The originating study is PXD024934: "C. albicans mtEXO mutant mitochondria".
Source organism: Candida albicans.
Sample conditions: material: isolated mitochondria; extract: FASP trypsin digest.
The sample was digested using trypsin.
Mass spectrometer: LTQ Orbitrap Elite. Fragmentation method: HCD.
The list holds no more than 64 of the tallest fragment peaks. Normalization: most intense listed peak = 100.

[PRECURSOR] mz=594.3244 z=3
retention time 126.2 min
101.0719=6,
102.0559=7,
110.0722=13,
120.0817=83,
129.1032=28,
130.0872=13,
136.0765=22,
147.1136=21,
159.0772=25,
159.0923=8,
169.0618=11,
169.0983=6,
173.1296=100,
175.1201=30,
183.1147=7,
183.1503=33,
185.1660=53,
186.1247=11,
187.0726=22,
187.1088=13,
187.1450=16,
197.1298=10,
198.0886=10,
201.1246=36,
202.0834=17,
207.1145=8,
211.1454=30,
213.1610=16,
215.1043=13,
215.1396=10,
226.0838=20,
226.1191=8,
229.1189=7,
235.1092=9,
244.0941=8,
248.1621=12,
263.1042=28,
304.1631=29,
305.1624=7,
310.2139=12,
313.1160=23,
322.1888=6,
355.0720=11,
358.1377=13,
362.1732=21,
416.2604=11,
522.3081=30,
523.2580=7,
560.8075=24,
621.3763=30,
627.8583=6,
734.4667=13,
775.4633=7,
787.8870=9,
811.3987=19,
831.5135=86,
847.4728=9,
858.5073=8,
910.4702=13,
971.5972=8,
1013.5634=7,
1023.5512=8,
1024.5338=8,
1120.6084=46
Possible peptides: {"SLFDVVPLVTYKDER": 0.99}
Modified residues: none
Chemical formula: C82H129N19O25
Monoisotopic mass: 1779.9407 Da
Precursor mass error: +6.0 ppm
Bond coverage: 8 of 14
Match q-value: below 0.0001
Species: Candida albicans
Observed mass: 1779.951 Da
Residues the ladder does not order: F3-V6, T10-D13
Assignments:
175.1201,y1
304.1631,y2
811.3987,y6
910.4702,y7
1023.5512,y8
1120.6084,y9
560.8075,y9++
847.4728,y14++
201.1246,b2
183.1147,b2-H2O
173.1296,a2
310.2139,int VPL
362.1732,int FDV
102.0559,imm(E)
120.0817,imm(F)
136.0765,imm(Y)